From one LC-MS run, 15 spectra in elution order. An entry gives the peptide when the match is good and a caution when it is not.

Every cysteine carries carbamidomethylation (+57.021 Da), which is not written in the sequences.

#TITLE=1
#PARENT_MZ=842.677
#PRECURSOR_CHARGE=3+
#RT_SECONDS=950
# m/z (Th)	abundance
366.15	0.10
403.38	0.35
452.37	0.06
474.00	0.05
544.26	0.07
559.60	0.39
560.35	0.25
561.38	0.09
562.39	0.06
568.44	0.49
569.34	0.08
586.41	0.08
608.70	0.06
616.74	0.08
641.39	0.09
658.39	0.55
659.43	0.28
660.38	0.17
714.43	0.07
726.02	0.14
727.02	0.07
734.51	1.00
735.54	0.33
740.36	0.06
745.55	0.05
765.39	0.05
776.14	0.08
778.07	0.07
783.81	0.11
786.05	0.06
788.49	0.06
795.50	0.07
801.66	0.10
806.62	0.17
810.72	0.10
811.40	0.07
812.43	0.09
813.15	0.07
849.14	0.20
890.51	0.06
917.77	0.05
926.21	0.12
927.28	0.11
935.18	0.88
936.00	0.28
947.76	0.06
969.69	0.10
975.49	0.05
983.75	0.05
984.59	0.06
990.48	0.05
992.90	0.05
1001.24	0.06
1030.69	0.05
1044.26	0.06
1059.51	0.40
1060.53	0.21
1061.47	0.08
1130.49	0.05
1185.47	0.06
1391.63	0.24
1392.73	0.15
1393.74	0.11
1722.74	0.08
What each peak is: b_3-NH3 (366.15); y_6++ (403.38); y_9++ (568.44); b_5-NH3 (641.39); b_5 (658.39); b_5 M+1 (659.43); y_12++ (734.51); y_6-NH3 (788.49); b_7-H2O (812.43); y_14++ (849.14); b_16++ or y_16-H2O++ (926.21); y_16++ (935.18); y_8-NH3 (990.48); b_9 (1059.51); b_9 M+1 (1060.53); y_20++ (1185.47); b_12 (1391.63); b_12 M+1 (1392.73)
Best candidate: RLLCN[Deamidated]GDNDCGDQSDEANCRR
Assignment confidence: 85%

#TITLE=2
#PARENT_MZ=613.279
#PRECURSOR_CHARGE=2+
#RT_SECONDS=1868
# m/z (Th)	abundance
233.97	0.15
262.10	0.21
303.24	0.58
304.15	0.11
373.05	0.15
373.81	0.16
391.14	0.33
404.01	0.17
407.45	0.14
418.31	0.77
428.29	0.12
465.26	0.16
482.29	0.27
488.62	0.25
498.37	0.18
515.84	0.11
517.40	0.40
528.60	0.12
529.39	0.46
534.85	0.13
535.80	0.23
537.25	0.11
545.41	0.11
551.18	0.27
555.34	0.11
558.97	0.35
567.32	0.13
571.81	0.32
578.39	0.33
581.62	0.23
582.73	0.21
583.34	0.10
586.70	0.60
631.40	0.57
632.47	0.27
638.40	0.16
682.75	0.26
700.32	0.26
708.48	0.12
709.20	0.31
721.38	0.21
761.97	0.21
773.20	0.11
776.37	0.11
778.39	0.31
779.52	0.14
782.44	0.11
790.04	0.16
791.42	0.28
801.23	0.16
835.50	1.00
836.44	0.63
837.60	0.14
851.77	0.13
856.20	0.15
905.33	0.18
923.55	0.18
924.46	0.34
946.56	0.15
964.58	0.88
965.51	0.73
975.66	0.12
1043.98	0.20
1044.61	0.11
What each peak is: b_2 (262.10); y_2 (303.24); b_3 (391.14); y_3 (418.31); y_4 (517.40); a_5 (567.32); y_5 (631.40); y_5 M+1 (632.47); b_6 (709.20); y_6 (778.39); y_6 M+1 (779.52); b_7-NH3 (791.42); y_7 (835.50); y_7 M+1 (836.44); b_8-H2O (905.33); b_8 (923.55); y_8-H2O (946.56); y_8 (964.58)
Best candidate: CTEGFNVDK[Formyl]K
Assignment confidence: 70%
Not ruled out: CTEGFNVDKK[Formyl] (prob. 20%)
Localization is not certain.

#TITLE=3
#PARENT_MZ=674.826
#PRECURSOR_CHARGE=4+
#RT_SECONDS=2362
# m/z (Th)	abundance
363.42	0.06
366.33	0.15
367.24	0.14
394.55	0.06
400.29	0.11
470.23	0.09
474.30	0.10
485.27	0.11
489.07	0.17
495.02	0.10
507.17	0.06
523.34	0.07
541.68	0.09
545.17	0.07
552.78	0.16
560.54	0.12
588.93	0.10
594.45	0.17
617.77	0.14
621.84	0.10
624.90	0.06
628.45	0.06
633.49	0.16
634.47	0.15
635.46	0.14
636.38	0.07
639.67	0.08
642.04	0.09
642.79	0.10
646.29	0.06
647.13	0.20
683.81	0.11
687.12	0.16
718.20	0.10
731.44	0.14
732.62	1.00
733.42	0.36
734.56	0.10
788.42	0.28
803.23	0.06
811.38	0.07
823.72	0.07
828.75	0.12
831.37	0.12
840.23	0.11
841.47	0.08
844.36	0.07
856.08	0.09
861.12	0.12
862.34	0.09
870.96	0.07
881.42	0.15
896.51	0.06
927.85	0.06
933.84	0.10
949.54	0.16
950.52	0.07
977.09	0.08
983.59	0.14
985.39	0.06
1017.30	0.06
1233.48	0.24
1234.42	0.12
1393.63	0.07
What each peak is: y_6++ (366.33); y_4 (474.30); b_9++ (552.78); b_5-H2O (628.45); b_5 (646.29); y_11++ (683.81); y_6 (731.44); y_12++ (732.62); b_7 (831.37); y_15++ (933.84); b_16++ (983.59); b_10 (1233.48); b_10 M+1 (1234.42)
Best candidate: ITCRN[Deamidated]GQWSEPPKCLHPCVISR
Assignment confidence: 90%

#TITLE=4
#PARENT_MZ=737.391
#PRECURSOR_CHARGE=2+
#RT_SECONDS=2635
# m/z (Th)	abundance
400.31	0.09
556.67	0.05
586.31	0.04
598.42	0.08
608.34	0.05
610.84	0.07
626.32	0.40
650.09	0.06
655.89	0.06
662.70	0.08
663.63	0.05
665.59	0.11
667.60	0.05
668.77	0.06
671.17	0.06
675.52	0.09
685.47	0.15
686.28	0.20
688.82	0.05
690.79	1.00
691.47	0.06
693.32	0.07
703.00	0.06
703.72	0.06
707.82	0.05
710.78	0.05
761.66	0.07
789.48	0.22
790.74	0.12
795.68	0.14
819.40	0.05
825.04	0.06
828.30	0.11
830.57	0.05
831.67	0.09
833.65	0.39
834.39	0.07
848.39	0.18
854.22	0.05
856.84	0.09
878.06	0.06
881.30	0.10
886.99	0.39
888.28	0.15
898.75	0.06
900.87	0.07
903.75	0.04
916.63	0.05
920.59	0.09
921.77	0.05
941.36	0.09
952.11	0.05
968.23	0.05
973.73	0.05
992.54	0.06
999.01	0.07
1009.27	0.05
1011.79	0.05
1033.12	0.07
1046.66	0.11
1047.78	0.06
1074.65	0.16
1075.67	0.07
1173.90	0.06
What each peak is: b_4 (400.31); b_5 (586.31); y_5-H2O (608.34); y_5 (626.32); b_6 (685.47); y_6 (789.48); b_7-H2O (830.57); b_7 (848.39); y_8 (1074.65); y_8 M+1 (1075.67)
Best candidate: GDKVWVYPPEK[Formyl]K
Assignment confidence: 35%

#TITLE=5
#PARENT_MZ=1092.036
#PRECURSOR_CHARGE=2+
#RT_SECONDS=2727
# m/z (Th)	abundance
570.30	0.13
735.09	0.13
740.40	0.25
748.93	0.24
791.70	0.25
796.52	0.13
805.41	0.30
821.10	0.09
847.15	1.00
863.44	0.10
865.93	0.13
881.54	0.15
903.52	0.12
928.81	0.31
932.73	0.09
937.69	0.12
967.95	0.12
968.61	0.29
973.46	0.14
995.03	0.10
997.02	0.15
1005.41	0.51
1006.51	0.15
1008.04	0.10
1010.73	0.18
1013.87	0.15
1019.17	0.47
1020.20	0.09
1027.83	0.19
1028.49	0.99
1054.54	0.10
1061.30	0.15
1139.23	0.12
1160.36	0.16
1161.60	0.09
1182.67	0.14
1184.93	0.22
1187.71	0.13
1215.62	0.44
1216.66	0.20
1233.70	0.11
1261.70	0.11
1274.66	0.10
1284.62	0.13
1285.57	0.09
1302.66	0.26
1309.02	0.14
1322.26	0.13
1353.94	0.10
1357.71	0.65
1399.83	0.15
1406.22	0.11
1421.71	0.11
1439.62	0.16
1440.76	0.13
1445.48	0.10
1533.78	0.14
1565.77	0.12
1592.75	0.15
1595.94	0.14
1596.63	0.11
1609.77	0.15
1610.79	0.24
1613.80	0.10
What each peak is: b_5 (570.30); b_14++ (805.41); y_7-H2O (863.44); y_7 (881.54); a_8 (903.52); y_15++ or b_16-H2O++ (928.81); y_8 (968.61); b_17++ (1019.17); b_10 (1215.62); b_10 M+1 (1216.66); b_11-H2O (1284.62); b_11-H2O M+1 (1285.57); b_11 (1302.66); b_12-H2O (1421.71); b_12 (1439.62); b_12 M+1 (1440.76); b_14-NH3 (1592.75); b_14 (1609.77); y_13 (1613.80)
Best candidate: [Formyl]-NLASRPYTFHSHGITYYK
Assignment confidence: 80%

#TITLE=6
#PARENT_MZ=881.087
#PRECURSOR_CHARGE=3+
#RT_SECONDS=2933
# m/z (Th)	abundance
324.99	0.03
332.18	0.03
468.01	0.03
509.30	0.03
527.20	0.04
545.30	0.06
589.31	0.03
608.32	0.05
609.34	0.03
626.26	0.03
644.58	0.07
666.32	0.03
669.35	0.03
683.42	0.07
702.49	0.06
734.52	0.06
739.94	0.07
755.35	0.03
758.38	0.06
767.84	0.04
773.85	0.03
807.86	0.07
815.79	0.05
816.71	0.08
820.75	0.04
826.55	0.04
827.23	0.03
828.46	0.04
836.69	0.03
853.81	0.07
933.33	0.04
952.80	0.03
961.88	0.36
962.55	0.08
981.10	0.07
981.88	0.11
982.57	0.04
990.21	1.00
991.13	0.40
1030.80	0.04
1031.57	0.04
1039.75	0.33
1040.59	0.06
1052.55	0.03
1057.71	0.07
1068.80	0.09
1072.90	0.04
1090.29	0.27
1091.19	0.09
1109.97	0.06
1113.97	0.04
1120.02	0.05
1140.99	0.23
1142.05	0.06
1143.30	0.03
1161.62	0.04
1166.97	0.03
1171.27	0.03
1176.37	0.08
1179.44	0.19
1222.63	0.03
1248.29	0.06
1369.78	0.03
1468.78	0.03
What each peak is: b_6-H2O (545.30); y_16++ (961.88); y_17-H2O++ or y_17-NH3++ (981.88); y_17++ (990.21); y_18++ (1039.75); y_19++ (1090.29); y_20++ (1140.99); b_22++ (1179.44); b_23++ (1248.29)
Best candidate: GTMATTVGGLPCQAWSHKFPN[Deamidated]DHK
Assignment confidence: 55%
Not ruled out: GTMATTVGGLPCQAWSHKFPNDHK at M+1 (prob. 15%); GTMATTVGGLPCQ[Deamidated]AWSHKFPNDHK (prob. 15%)
A deamidated peptide is hard to tell from a heavier isotope of the unmodified one.

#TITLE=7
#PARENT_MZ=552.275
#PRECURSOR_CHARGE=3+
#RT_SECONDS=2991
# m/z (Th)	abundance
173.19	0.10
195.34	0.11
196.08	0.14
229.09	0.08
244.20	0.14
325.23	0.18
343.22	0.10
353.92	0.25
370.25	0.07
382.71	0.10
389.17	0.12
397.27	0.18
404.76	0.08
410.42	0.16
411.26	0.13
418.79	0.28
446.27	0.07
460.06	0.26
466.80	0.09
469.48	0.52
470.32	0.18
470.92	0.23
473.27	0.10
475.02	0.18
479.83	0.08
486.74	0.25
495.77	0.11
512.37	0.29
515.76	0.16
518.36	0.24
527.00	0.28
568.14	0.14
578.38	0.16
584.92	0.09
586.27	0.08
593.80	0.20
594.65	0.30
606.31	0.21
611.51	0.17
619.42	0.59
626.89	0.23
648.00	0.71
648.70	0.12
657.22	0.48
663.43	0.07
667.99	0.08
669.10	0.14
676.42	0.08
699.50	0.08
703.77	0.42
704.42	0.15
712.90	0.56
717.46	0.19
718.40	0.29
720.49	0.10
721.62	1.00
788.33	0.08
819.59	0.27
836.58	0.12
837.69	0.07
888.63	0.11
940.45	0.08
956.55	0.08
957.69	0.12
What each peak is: b_3-H2O (325.23); b_3 (343.22); b_7++ (418.79); b_8++ (469.48); b_5 (586.27); y_5 (619.42); y_11-H2O++ (648.00); y_11++ (657.22); b_6 (699.50); y_6 (718.40); y_12++ (721.62); y_7 (819.59); b_7 (836.58); b_7 M+1 (837.69); y_8 (956.55)
Best candidate: [Formyl]-GKEGWIHTVCINGR
Assignment confidence: 85%

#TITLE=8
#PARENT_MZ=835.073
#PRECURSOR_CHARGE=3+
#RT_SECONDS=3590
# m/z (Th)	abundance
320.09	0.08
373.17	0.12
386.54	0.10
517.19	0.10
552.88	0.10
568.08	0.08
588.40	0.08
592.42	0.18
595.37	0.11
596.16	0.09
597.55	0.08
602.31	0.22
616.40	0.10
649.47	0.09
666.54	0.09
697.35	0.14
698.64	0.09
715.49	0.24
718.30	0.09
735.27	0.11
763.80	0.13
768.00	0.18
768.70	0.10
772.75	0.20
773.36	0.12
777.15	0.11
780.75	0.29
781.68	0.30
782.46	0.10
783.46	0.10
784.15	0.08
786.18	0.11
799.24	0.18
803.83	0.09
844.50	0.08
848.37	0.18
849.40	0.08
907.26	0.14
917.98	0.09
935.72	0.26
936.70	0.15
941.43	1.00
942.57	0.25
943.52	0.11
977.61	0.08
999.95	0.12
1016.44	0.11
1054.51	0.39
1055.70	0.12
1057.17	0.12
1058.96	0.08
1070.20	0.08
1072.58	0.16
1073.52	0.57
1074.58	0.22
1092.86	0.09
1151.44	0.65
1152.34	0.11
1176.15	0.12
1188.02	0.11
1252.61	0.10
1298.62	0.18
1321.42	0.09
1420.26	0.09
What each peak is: b_2 (320.09); b_3-H2O (373.17); y_4 (517.19); y_14+++ (552.88); y_5 (616.40); y_12++ (715.49); b_6-NH3 (718.30); b_6 (735.27); y_20+++ or b_13-H2O++ (772.75); y_7 (844.50); b_7 (848.37); b_7 M+1 (849.40); y_16++ or b_16-H2O++ (935.72); y_8 (941.43); y_8 M+1 (942.57); y_17++ (999.95); y_9 (1054.51); y_9 M+1 (1055.70); y_18++ (1057.17); y_19++ (1092.86); b_11 (1321.42)
Best candidate: [Formyl]-CMADKTLPECSKLPNNVLQEK
Assignment confidence: 85%

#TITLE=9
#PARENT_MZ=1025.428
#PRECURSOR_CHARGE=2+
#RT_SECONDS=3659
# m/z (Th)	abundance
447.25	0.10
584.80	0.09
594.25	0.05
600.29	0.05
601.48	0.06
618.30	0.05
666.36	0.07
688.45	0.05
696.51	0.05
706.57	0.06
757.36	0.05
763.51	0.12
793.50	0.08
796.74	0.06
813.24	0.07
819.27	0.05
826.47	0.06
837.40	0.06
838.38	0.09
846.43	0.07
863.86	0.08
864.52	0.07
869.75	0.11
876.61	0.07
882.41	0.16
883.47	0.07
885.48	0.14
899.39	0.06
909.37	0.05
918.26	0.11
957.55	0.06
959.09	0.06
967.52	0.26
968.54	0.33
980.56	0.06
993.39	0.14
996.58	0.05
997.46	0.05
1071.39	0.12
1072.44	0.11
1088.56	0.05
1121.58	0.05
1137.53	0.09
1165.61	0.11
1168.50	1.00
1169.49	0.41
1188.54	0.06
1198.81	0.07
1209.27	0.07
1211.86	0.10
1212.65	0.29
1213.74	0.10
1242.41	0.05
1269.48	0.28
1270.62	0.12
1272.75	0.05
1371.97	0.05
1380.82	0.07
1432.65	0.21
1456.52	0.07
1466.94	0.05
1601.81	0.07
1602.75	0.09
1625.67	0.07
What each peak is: y_9++ (584.80); y_4 (594.25); b_7-H2O (600.29); b_7 (618.30); y_5 (757.36); b_8-H2O (763.51); b_9-H2O (864.52); b_9 (882.41); b_9 M+1 (883.47); y_6 (885.48); y_16++ (968.54); y_8 (1071.39); a_12 (1137.53); b_12 (1165.61); y_9 (1168.50); y_9 M+1 (1169.49); y_10 (1269.48); y_10 M+1 (1270.62); y_11 (1432.65); b_14 (1456.52)
Best candidate: GGDVASMYTPN[Deamidated]AQYCQMR
Assignment confidence: 80%

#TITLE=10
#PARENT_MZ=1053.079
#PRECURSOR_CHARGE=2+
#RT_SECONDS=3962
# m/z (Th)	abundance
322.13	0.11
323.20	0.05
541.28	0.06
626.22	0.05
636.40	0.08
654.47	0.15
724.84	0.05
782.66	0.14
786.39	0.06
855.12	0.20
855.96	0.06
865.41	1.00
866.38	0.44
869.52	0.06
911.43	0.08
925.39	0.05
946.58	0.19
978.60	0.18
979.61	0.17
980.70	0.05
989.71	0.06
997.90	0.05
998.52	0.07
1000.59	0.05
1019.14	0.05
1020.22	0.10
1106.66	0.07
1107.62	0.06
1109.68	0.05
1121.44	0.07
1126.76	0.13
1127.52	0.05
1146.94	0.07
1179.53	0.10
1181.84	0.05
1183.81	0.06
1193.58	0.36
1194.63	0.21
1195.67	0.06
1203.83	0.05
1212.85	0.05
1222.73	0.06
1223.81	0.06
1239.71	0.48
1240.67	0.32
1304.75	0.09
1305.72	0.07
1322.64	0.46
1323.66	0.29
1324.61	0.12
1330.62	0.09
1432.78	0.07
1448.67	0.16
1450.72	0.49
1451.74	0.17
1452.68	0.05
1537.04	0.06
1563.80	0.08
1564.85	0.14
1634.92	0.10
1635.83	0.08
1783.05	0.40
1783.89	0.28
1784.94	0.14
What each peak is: y_2 (322.13); b_5 (541.28); b_6-H2O (636.40); b_6 (654.47); b_7 or y_13++ (782.66); y_7 (865.41); y_7 M+1 (866.38); b_8 (911.43); y_16++ (946.58); y_8 (978.60); b_9 (998.52); y_9 (1106.66); b_10-NH3 (1109.68); b_10 (1126.76); y_10 (1193.58); y_10 M+1 (1194.63); b_11-NH3 (1222.73); b_11 (1239.71); b_11 M+1 (1240.67); y_11-H2O (1304.75); y_11 (1322.64); y_11 M+1 (1323.66); y_12-H2O (1432.78); y_12 (1450.72); y_12 M+1 (1451.74); b_14 (1537.04); y_13 (1563.80); y_14 (1634.92); y_14 M+1 (1635.83); b_16 (1783.05); b_16 M+1 (1783.89)
Best candidate: LVKEALKESQLPTVMDFR at M+1
Assignment confidence: 99%

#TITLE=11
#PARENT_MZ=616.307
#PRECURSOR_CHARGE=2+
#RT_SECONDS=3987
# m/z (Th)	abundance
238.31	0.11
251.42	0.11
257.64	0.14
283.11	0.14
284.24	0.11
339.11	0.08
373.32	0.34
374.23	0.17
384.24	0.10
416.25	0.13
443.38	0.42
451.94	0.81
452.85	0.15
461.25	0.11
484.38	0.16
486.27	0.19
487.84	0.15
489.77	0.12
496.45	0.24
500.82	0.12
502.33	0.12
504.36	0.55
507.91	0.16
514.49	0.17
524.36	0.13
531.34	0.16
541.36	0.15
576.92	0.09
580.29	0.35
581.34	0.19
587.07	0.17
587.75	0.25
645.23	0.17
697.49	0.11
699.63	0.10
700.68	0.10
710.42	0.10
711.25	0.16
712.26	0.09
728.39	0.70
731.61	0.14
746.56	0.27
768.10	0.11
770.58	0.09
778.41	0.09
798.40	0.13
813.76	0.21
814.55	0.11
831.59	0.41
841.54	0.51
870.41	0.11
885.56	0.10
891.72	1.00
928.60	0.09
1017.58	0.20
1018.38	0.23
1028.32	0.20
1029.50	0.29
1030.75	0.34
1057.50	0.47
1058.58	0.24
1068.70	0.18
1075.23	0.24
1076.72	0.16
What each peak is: y_7++ (451.94); b_3 (486.27); y_4 (504.36); b_5-H2O (710.42); b_5 (728.39); y_6 (746.56); b_6 (841.54); y_7-NH3 (885.56); b_7 (928.60); y_8 (1017.58); b_8 (1057.50); b_8 M+1 (1058.58)
Best candidate: [Formyl]-WDRELISER
Assignment confidence: 80%

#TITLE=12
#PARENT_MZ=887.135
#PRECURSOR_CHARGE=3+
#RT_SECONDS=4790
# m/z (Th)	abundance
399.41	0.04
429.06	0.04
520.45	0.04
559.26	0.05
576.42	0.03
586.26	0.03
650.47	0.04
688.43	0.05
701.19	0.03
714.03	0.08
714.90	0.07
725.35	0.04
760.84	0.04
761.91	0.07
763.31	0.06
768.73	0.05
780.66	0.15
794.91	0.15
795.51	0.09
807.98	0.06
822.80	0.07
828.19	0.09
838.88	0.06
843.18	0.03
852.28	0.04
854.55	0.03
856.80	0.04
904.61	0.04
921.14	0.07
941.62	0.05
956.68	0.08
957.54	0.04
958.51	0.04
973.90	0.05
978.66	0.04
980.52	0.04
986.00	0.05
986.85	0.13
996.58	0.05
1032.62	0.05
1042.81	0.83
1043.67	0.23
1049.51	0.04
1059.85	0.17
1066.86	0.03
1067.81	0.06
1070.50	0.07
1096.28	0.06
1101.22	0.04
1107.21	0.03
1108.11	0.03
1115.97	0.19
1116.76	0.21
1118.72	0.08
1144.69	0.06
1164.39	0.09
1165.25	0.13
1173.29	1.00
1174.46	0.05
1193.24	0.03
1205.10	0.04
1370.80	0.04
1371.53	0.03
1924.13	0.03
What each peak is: y_4 (520.45); b_4-NH3 (559.26); b_4 (576.42); y_11++ (650.47); y_6-H2O (688.43); y_14++ (794.91); b_8 (956.68); b_8 M+1 (957.54); y_8 (958.51); y_19++ (1042.81); b_19++ (1070.50); y_20++ (1115.97); y_21-H2O++ (1164.39); y_21++ (1173.29)
Best candidate: WKNFPSPVDAAFRQGHN[Deamidated]SVFLIK
Assignment confidence: 70%
Not ruled out: WKNFPSPVDAAFRQ[Deamidated]GHNSVFLIK (prob. 10%)
Localization is not certain.

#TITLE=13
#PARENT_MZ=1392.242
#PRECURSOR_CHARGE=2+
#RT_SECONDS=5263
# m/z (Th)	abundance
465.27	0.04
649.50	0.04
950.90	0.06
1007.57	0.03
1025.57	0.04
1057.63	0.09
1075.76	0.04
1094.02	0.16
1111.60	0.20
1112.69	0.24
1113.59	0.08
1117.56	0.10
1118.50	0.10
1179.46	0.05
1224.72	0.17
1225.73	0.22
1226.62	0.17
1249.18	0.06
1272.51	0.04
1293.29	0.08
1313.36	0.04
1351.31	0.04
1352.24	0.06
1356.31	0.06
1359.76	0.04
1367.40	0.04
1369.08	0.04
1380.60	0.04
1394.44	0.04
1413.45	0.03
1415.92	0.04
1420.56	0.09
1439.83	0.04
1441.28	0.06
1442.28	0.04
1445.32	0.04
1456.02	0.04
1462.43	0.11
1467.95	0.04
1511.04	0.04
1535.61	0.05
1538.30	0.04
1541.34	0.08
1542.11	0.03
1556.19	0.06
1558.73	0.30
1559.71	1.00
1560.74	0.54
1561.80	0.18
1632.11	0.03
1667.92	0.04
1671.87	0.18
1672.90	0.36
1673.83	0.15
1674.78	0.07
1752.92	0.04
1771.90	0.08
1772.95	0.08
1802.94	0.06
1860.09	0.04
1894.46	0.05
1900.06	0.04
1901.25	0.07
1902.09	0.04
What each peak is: b_11 (1111.60); y_10 (1118.50); b_12 (1224.72); y_14 (1559.71); y_14 M+1 (1560.74); y_15 (1672.90); y_15 M+1 (1673.83); y_16 (1771.90); y_16 M+1 (1772.95); y_17 (1900.06)
Best candidate: LSSPAVITDKVIPACLPSPN[Deamidated]YVVADR
Assignment confidence: 40%

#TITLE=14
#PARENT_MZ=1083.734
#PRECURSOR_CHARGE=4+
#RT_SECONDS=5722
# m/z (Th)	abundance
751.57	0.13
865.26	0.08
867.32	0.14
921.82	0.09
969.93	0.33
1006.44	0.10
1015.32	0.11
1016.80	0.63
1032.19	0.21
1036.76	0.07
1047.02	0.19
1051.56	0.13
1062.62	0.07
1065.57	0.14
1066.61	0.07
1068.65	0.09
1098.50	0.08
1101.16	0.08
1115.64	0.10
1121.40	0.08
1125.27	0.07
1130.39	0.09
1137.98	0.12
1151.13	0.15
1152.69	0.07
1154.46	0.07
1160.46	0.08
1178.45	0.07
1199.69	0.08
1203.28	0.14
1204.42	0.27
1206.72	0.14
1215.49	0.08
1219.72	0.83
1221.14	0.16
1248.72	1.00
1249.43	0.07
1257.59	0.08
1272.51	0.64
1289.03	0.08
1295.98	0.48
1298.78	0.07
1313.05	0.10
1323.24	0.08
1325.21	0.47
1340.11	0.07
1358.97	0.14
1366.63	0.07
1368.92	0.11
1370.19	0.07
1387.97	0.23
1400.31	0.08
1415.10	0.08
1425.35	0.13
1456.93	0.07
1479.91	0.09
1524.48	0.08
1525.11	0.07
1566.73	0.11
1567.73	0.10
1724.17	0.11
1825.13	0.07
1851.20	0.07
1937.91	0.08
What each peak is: b_14 (1199.69); y_32+++ (1219.72); y_33+++ (1248.72); y_34+++ (1272.51); y_35+++ (1295.98); y_36+++ (1325.21); y_37+++ (1358.97); y_38+++ or b_16 (1387.97); y_23++ (1415.10); y_39+++ (1425.35); y_26++ (1566.73)
Best candidate: GISTSAASPAVGTVGMDMDEDDDFSKWNFYYSPQSSPDKK at M+1
Assignment confidence: 35%

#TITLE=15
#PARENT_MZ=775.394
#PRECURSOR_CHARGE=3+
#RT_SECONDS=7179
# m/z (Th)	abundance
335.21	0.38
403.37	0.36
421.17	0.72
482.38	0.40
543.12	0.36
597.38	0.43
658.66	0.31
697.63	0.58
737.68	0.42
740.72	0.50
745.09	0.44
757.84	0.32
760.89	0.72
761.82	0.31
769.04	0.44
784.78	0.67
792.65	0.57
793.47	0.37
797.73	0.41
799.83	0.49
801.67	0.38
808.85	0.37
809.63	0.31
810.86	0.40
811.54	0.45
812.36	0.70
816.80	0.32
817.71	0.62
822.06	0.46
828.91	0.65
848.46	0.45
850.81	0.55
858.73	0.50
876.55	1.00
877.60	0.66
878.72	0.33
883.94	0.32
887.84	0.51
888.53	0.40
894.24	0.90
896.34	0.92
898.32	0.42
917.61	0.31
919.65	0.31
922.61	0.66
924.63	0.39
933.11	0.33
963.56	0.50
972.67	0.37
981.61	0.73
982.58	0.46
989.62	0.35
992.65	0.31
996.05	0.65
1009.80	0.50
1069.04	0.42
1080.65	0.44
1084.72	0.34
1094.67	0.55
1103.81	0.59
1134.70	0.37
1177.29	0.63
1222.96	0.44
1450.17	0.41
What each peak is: y_3 (335.21); b_3 (421.17); y_4 (482.38); b_13++ (757.84); y_7 (811.54); b_14++ (822.06); b_7 (876.55); b_7 M+1 (877.60); y_16++ (896.34); y_8 (924.63); y_9 (981.61); y_9 M+1 (982.58); b_8 (989.62); y_18++ (1009.80); y_10 (1094.67)
Best candidate: [Formyl]-DYNLNDILLQLGIEEAFTSK
Assignment confidence: 85%

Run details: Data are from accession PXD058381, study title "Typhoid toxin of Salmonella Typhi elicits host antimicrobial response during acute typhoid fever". This sample is of Homo sapiens origin. Plasma proteomics of human participants challenged with wild-type toxigenic or toxin-negative Salmonella Typhi, compared with uninfected baseline samples. The study asks which host proteins are released in response to typhoid toxin during bacteraemia. Cleaved with trypsin. Spectra were recorded on LTQ Orbitrap Elite using CID fragmentation. MS2 resolution: low (0.5 m/z tolerance).